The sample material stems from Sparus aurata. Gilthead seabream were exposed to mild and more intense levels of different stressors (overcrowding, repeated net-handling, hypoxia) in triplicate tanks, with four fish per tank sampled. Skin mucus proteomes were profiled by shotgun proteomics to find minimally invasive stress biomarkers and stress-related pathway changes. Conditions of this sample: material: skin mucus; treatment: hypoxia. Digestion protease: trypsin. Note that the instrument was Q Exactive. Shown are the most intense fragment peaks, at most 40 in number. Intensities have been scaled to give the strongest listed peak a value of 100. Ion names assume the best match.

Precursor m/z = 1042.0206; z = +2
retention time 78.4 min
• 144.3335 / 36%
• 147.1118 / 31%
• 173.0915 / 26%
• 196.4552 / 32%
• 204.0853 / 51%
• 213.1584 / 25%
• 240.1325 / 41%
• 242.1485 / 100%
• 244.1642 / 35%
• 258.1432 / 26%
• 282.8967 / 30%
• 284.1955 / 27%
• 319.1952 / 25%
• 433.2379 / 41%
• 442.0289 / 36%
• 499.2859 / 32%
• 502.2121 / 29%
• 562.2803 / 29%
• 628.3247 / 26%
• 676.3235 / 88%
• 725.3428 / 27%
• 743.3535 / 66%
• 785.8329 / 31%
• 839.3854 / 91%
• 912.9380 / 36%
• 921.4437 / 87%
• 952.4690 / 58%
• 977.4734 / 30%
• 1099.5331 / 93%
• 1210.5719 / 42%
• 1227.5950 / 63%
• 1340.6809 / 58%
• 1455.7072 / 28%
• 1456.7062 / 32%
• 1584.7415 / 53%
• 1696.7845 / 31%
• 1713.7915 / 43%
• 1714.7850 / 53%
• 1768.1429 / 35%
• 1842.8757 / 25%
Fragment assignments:
  242.1485 b2
  1099.5331 y9
  839.3854 y7
  676.3235 y6
  921.4437 y15++
  743.3535 b6
  1227.5950 y10
  952.4690 y8
  1340.6809 y11
  1584.7415 y13
  1714.7850 y14 13C
  1713.7915 y14
  1210.5719 y10-NH3
  433.2379 y4
  240.1325 internal KE-H2O
  912.9380 y15-NH3++
  499.2859 b4
  1456.7062 y12 13C
  147.1118 y1
  562.2803 y5
  502.2121 internal KEED
  1455.7072 y12
  725.3428 b6-H2O
  173.0915 internal TA
  258.1432 internal KE
  628.3247 b5
  319.1952 y3
Shortlist:
1. LQKEEDIQFLYNENTAK | almost certain, 99%
Modified residues: none
Chemical formula: C92H143N23O32
Cleavages seen: 14 of 16
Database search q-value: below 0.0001
Protein: Isoleucine--tRNA ligase, cytoplasmic (IARS1, A0A671U5C9)
Protein's organism: Sparus aurata
Order not shown by the fragments: L1-Q2, T15-A16